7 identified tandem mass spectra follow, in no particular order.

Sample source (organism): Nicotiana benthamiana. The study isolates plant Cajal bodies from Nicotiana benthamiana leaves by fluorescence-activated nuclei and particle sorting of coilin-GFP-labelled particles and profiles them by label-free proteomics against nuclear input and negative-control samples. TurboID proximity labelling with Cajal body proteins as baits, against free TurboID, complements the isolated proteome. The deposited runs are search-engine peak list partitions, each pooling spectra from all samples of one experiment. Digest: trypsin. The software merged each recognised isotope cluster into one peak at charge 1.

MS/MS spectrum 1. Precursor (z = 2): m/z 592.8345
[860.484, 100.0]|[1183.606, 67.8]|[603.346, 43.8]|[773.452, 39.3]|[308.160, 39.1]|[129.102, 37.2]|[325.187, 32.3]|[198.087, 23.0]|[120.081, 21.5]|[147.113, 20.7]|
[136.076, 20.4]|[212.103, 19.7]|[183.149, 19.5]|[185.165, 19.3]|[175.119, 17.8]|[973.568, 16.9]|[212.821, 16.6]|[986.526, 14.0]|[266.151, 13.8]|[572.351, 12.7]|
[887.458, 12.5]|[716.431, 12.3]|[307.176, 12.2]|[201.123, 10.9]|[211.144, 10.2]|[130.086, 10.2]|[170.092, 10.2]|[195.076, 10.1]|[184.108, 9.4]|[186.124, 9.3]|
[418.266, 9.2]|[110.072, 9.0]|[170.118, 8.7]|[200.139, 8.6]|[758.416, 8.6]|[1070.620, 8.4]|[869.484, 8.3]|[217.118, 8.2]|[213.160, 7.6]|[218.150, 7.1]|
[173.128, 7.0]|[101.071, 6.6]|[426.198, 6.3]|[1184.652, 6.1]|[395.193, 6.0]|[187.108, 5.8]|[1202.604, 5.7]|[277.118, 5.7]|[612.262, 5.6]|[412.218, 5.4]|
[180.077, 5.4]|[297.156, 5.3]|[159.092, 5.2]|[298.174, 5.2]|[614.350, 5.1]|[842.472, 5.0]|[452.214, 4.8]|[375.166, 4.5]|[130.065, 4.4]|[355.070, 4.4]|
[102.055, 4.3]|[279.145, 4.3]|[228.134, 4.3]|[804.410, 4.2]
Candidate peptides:
  NPISGIGQSLAK (99%)
Mods: none; Calculated monoisotopic mass: 1183.6561 Da; Mass error: -1.4 ppm
Annotation: y9 at 860.484; y6 at 603.346; y8 at 773.452; b3-NH3 at 308.160; y1-H2O at 129.102; b3 at 325.187; y1 at 147.113; b2 at 212.103; internal PI-CO at 183.149; y10 at 973.568; y7 at 716.431; b3-H2O at 307.176; y2-NH3 at 201.123; internal PI at 211.144; y1-NH3 at 130.086; b2-NH3 at 195.076; a2 at 184.108; y4 at 418.266; y2-H2O at 200.139; y11 at 1070.620; y2 at 218.150; imm(Q) at 101.071; b4-NH3 at 395.193; b4 at 412.218; internal PIS at 298.174; y9-H2O at 842.472; b5-NH3 at 452.214; internal GIG at 228.134

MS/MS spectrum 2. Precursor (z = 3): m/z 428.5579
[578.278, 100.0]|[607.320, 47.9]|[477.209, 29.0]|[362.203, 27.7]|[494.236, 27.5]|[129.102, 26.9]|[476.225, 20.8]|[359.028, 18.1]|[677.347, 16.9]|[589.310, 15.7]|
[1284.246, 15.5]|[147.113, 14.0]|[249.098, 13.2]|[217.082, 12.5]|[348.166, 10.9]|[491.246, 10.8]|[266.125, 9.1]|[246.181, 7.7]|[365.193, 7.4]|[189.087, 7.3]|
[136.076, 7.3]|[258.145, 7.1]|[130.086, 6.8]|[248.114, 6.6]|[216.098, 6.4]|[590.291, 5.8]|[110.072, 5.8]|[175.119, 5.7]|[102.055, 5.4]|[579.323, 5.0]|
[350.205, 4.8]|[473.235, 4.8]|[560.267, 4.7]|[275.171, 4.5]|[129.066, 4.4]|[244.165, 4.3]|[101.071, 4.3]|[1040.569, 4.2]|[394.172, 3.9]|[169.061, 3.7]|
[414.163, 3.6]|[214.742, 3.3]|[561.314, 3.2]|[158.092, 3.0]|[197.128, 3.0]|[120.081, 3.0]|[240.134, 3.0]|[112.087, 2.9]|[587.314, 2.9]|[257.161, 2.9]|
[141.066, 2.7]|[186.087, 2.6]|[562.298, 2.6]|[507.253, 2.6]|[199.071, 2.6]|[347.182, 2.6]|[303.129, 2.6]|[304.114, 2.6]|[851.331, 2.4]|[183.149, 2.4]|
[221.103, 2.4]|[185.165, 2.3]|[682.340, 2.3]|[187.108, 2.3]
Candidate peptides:
  QHVEIVSESQK (99%)
Mods: none; Calculated monoisotopic mass: 1282.6517 Da; Mass error: +0.1 ppm
Annotation: y5 at 578.278; b5 at 607.320; b4-NH3 at 477.209; y3 at 362.203; b4 at 494.236; y1-H2O at 129.102; b4-H2O at 476.225; y6 at 677.347; b5-H2O at 589.310; y1 at 147.113; b2-NH3 at 249.098; internal SE at 217.082; b3-NH3 at 348.166; y4 at 491.246; b2 at 266.125; b3 at 365.193; internal SE-CO at 189.087; y2-NH3 at 258.145; y1-NH3 at 130.086; b2-H2O at 248.114; internal SQ at 216.098; b5-NH3 at 590.291; imm(H) at 110.072; imm(E) at 102.055; a5 at 579.323; y4-H2O at 473.235; y5-H2O at 560.267; y2 at 275.171; a1 at 101.071; y2-H2O at 257.161; internal SE-H2O at 199.071; b3-H2O at 347.182; internal SES at 304.114; internal VS at 187.108

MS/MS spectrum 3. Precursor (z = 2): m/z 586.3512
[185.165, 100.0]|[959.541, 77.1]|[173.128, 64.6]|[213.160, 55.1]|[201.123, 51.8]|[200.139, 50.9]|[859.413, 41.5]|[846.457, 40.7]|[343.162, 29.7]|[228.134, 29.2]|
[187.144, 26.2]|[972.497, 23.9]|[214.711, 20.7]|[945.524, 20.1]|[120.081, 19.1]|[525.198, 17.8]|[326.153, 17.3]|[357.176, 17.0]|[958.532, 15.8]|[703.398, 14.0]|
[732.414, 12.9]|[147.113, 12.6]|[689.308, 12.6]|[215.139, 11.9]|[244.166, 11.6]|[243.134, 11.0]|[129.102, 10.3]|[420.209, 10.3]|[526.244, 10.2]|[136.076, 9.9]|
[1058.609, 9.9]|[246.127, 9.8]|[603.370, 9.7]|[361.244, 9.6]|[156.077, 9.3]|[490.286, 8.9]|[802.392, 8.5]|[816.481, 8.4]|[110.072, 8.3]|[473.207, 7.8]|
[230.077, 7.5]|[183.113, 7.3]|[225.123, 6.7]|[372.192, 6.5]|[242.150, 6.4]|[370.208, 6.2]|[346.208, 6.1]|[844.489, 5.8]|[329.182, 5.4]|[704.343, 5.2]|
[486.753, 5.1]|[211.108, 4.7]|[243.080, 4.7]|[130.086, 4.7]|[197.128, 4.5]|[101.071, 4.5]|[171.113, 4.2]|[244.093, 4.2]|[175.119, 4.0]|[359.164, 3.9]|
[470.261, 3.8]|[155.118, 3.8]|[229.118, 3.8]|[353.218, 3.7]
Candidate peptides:
  IVINEIETLK (99%)
Mods: none; Calculated monoisotopic mass: 1170.6860 Da; Mass error: +1.6 ppm
Annotation: a2 at 185.165; y8 at 959.541; b2 at 213.160; y7 at 846.457; internal INE at 357.176; y6 at 732.414; y1 at 147.113; y1-H2O at 129.102; y9 at 1058.609; y5 at 603.370; y3 at 361.244; y4 at 490.286; y1-NH3 at 130.086; internal INEI at 470.261

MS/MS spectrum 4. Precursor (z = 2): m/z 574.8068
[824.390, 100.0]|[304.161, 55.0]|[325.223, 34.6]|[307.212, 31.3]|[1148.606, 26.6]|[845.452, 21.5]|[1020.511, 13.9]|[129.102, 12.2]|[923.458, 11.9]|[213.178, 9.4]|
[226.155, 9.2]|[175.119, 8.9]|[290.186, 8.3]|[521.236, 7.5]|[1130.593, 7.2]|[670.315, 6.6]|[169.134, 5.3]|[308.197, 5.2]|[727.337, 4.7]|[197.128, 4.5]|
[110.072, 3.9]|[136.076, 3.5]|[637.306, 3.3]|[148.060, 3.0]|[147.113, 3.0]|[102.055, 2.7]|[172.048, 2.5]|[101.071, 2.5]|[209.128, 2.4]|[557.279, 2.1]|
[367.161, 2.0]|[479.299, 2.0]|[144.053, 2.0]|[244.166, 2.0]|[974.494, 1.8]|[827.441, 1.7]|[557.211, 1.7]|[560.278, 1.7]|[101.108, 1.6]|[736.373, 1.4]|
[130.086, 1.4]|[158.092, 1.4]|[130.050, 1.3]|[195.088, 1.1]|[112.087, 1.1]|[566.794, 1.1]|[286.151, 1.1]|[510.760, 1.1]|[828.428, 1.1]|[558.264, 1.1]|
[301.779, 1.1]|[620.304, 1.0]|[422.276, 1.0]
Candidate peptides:
  KPVPGPPGDER (99%)
Mods: none; Calculated monoisotopic mass: 1147.5986 Da; Mass error: +0.4 ppm
Annotation: y8 at 824.390; y2 at 304.161; b3 at 325.223; b3-H2O at 307.212; parent at 1148.606; b9 at 845.452; y10 at 1020.511; y9 at 923.458; b2 at 226.155; y1 at 175.119; internal PGPPGD at 521.236; y6 at 670.315; internal PV-CO at 169.134; b3-NH3 at 308.197; y7 at 727.337; internal PV at 197.128; imm(E) at 102.055; b2-NH3 at 209.128; internal PPGD at 367.161; b5 at 479.299; b10 at 974.494; b9-H2O at 827.441; a1 at 101.108; y1-NH3 at 158.092; imm(R-NH3) at 112.087; y2-H2O at 286.151; y10^2 at 510.760; b9-NH3 at 828.428; b4 at 422.276

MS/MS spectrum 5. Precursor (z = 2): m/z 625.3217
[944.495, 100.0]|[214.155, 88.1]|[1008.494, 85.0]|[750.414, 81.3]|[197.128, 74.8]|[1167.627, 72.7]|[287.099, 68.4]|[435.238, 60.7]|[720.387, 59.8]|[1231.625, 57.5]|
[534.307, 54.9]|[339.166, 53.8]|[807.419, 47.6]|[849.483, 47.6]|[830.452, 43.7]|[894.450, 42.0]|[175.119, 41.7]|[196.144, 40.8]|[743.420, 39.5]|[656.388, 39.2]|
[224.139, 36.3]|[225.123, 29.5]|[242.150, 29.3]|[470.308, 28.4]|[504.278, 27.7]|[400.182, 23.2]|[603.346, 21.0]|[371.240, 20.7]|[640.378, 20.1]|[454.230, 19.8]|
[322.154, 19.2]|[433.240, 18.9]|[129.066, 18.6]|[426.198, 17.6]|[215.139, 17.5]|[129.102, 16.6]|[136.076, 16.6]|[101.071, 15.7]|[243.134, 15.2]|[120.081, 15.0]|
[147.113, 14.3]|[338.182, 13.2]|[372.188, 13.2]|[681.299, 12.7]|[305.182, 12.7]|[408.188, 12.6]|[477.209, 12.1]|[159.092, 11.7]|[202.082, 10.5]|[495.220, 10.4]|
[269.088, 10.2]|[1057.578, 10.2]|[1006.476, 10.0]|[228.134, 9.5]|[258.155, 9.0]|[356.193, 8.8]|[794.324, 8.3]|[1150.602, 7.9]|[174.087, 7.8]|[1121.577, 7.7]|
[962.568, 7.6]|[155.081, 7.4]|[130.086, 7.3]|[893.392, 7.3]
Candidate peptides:
  QLNSSWVLM[+15.9949]R (99%)
Mods: oxidation on M9; Calculated monoisotopic mass: 1248.6285 Da; Mass error: +0.3 ppm
Annotation: y8-CH4SO at 944.495; a2 at 214.155; y8 at 1008.494; y3 at 435.238; y5 at 720.387; y4 at 534.307; b3-NH3 at 339.166; y6 at 807.419; y7-CH4SO at 830.452; y7 at 894.450; y1 at 175.119; y6-CH4SO at 743.420; y5-CH4SO at 656.388; b2-H2O at 224.139; b2-NH3 at 225.123; b2 at 242.150; y4-CH4SO at 470.308; y3-CH4SO at 371.240; y2 at 322.154; b4-NH3 at 426.198; a1 at 101.071; b3-H2O at 338.182; imm(W) at 159.092; y9-CH4SO at 1057.578; y2-CH4SO at 258.155; b3 at 356.193; y9 at 1121.577

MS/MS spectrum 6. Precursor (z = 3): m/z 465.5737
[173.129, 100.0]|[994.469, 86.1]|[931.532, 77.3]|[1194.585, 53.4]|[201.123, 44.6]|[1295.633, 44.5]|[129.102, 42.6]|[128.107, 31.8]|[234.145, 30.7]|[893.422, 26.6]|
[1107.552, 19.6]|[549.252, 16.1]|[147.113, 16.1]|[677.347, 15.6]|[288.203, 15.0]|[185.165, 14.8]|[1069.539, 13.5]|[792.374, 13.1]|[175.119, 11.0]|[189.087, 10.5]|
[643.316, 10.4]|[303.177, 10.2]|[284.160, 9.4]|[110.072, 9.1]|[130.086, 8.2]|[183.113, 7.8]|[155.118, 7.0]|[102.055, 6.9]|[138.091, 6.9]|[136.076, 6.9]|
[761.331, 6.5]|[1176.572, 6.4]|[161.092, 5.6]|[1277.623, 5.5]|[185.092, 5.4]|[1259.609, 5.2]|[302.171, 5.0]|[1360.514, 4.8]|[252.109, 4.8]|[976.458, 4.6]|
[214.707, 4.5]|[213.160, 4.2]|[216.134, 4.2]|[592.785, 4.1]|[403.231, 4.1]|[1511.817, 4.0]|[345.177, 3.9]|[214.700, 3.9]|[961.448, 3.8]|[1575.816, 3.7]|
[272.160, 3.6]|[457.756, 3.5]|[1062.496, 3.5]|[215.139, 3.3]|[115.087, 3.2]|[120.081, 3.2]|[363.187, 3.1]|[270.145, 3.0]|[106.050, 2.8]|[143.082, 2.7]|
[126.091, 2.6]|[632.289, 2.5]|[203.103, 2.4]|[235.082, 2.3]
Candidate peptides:
  VTSITTDKGEESK (99%)
Mods: none; Calculated monoisotopic mass: 1393.6937 Da; Mass error: +4.0 ppm
Annotation: a2 at 173.129; y9 at 994.469; y11 at 1194.585; b2 at 201.123; y12 at 1295.633; y1-H2O at 129.102; y2 at 234.145; y8 at 893.422; y10 at 1107.552; y5 at 549.252; y1 at 147.113; y6 at 677.347; y7 at 792.374; internal TS at 189.087; internal TSI-H2O at 284.160; y1-NH3 at 130.086; b2-H2O at 183.113; imm(E) at 102.055; y11-H2O at 1176.572; internal TS-CO at 161.092; y12-H2O at 1277.623; internal TT-H2O at 185.092; internal TSI at 302.171; y9-H2O at 976.458; y2-H2O at 216.134; y3-H2O at 345.177; internal IT at 215.139; y3 at 363.187; b3-H2O at 270.145; internal TT at 203.103

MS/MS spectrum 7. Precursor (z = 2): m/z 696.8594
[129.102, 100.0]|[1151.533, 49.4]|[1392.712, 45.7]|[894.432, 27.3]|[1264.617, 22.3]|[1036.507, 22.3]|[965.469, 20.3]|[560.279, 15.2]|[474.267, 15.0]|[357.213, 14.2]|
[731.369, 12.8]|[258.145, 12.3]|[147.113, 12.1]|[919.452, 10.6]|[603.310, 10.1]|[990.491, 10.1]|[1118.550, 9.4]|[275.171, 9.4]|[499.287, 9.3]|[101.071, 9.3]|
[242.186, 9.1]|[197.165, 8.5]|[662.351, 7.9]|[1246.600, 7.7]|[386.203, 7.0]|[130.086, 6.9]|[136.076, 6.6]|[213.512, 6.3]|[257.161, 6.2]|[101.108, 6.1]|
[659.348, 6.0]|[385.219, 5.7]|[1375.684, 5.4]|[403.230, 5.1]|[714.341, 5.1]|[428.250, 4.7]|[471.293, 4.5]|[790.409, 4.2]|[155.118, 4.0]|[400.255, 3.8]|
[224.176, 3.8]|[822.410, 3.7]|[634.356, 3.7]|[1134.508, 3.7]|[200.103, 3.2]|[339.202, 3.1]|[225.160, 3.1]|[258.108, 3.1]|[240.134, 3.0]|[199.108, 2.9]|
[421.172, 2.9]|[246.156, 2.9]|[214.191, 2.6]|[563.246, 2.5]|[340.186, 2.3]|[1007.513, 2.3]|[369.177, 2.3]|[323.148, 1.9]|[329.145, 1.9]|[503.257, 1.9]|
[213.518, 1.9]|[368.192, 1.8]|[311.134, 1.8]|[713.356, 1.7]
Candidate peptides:
  KLDAAYQEAQQK (99%)
Mods: none; Calculated monoisotopic mass: 1391.7045 Da; Mass error: -0.2 ppm
Annotation: y1-H2O at 129.102; y10 at 1151.533; parent at 1392.712; y7 at 894.432; y11 at 1264.617; y9 at 1036.507; y8 at 965.469; y4 at 474.267; b3 at 357.213; y6 at 731.369; y2-NH3 at 258.145; y1 at 147.113; b8 at 919.452; y5 at 603.310; b9 at 990.491; b10 at 1118.550; y2 at 275.171; b5 at 499.287; imm(Q) at 101.071; b2 at 242.186; b6 at 662.351; b11 at 1246.600; y3-NH3 at 386.203; y1-NH3 at 130.086; imm(Y) at 136.076; y2-H2O at 257.161; a1 at 101.108; y3-H2O at 385.219; y3 at 403.230; y6-NH3 at 714.341; b4 at 428.250; a5 at 471.293; b7 at 790.409; a4 at 400.255; b2-H2O at 224.176; a6 at 634.356; y10-NH3 at 1134.508; internal AQ at 200.103; b3-H2O at 339.202; b2-NH3 at 225.160; internal QE at 258.108; internal YQE at 421.172; a2 at 214.191; b3-NH3 at 340.186; internal QEA at 329.145; internal QEA-H2O at 311.134; y6-H2O at 713.356